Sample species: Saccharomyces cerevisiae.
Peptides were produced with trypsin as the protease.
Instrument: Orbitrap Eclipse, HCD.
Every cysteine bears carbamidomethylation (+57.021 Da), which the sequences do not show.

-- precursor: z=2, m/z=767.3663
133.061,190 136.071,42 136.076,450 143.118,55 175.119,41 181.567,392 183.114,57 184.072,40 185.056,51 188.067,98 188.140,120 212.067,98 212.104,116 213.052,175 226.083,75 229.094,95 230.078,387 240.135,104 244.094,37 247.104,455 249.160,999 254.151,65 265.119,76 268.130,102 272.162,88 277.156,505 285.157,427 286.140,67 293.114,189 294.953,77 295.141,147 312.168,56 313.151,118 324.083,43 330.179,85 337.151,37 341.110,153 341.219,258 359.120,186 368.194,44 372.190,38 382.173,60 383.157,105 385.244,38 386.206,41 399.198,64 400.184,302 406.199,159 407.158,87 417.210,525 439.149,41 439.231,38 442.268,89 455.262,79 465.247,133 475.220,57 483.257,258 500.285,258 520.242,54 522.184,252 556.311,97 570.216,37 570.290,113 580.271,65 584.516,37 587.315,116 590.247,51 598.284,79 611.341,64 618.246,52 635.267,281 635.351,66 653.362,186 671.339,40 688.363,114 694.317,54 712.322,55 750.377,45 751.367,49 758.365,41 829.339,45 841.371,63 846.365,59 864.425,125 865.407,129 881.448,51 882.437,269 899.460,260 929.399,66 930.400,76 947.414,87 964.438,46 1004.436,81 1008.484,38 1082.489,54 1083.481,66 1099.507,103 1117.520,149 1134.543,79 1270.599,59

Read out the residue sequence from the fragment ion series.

Precursor m/z 767.3663, charge 2+, neutral mass 1532.718 Da.

y ladder (C-terminus first), start = water + proton (19.018):
y1 133.061: +114.043 = N
y2 247.104: +114.043 = N
y? 417.210: +170.106 = perhaps A + V, or G + L/I (order unknown)
y? 587.315: +170.105 = perhaps A + V, or G + L/I (order unknown)
y? 688.363: +101.048 = T
y? 899.460: +211.097 = perhaps N + P (order unknown)
Mass difference, last y ion to MH+: 634.27 = an open gap

Here is the b series, read from the N-terminus and starting from a proton (1.007):
b2 277.156: +276.149 = perhaps L/I + Y (order unknown)
b3 406.199: +129.043 = E
b4 520.242: +114.043 = N
b5 635.267: +115.025 = D
b7 846.365: +211.098 = perhaps N + P (order unknown)
b8 947.414: +101.049 = T
b? 1117.520: +170.106 = perhaps A + V, or G + L/I (order unknown)
Last b ion to MH+ minus water: 398.19 = an open gap

Together the steps give {276.149}END{211.098}T{170.106}{170.106}NN, with each open stretch written as its mass.

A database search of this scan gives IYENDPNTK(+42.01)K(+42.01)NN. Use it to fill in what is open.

276.149 Da is IY, whose residues add up to 276.147.
211.098 Da is PN, whose residues add up to 211.096.
170.106 Da is K(+42.01), whose residues add up to 170.106.
170.106 Da is K(+42.01), whose residues add up to 170.106.
Peptide mass: 1532.711 Da (calculated).

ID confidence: 0.90
Assigned peaks:
mz,ion
249.160,a2
417.210,y3
277.156,b2
247.104,y2
136.076,imm Y
285.157,int(K(+42.01)N)
230.078,y2-NH3
400.184,y3-NH3
635.267,b5
882.437,y7-NH3
899.460,y7
483.257,int(PNTK(+42.01))
341.219,int(K(+42.01)K(+42.01))
522.184,int(YEND)
133.061,y1
293.114,int(YE)
653.362,int(PNTK(+42.01)K(+42.01))
359.120,int(END)
406.199,b3
341.110,int(END-H2O)
1117.520,b9
295.141,int(PNT-H2O)
313.151,int(PNT)
212.104,int(PN)
587.315,y4
688.363,y5
570.290,y4-NH3
1099.507,b9-H2O
556.311,int(NTK(+42.01)K(+42.01))
229.094,y2-H2O
442.268,int(TK(+42.01)K(+42.01))
272.162,int(TK(+42.01))
407.158,int(YEN)
947.414,b8
455.262,int(K(+42.01)K(+42.01)N)
930.400,b8-H2O isotope
265.119,int(YE-CO)
226.083,int(EN-H2O)
929.399,b8-H2O
254.151,int(TK(+42.01)-H2O)
399.198,y3-H2O
1270.599,b10-NH3
846.365,b7
143.118,imm K(ac)
520.242,b4
618.246,b5-NH3
881.448,y7-H2O
829.339,b7-NH3
368.194,int(NTK(+42.01)-H2O)
386.206,int(NTK(+42.01))
758.365,precursor-H2O 2+
671.339,y5-NH3
244.094,int(EN)